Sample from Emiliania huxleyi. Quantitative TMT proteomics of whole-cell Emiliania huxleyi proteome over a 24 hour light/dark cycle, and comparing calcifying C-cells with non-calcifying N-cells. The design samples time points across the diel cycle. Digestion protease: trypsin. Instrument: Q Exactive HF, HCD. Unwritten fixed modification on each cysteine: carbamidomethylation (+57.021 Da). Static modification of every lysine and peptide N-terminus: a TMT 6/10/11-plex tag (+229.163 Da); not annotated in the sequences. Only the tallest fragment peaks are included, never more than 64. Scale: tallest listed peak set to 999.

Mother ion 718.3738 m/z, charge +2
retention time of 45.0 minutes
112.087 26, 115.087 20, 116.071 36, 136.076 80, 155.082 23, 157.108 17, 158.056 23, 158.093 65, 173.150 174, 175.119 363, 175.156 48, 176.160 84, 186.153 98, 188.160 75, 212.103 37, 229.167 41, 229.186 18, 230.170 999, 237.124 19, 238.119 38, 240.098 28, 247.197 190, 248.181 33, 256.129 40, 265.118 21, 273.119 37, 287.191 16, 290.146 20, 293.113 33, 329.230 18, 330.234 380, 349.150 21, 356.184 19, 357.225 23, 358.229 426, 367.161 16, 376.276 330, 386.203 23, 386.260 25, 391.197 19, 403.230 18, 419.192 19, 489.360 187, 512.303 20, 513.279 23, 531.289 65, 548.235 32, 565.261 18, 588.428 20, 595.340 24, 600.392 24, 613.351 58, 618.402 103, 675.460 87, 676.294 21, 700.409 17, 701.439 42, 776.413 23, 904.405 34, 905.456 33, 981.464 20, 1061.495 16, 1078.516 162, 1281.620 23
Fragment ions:
* 175.119 = y1
* 290.146 = y2
* 403.230 = y3
* 531.289 = y4
* 981.464 = y8
* 1078.516 = y9
* 358.229 = b1
* 512.303 = b3
* 613.351 = b4
* 776.413 = b5
* 905.456 = b6
* 157.108 = y1-H2O
* 158.093 = y1-NH3
* 273.119 = y2-NH3
* 386.203 = y3-NH3
* 513.279 = y4-H2O
* 1061.495 = y9-NH3
* 595.340 = b4-H2O
* 330.234 = a1
* 238.119 = internal PGT-H2O
* 256.129 = internal PGT
* 419.192 = internal PGTY
* 548.235 = internal PGTYE
* 676.294 = internal PGTYEQ
* 112.087 = R-NH3 immonium
* 136.076 = Y immonium
* 230.170 = tag ion
Hits: {"QPGTYEQLDR": "99%"}
Modifications: only the fixed ones | Molecular formula: C59[13C]4H99N16[15N]O21 | Calculated mass: 1434.7306 Da | Precursor error: +1.7 ppm | Intensity explained: 60% | Observed mass: 1434.733 Da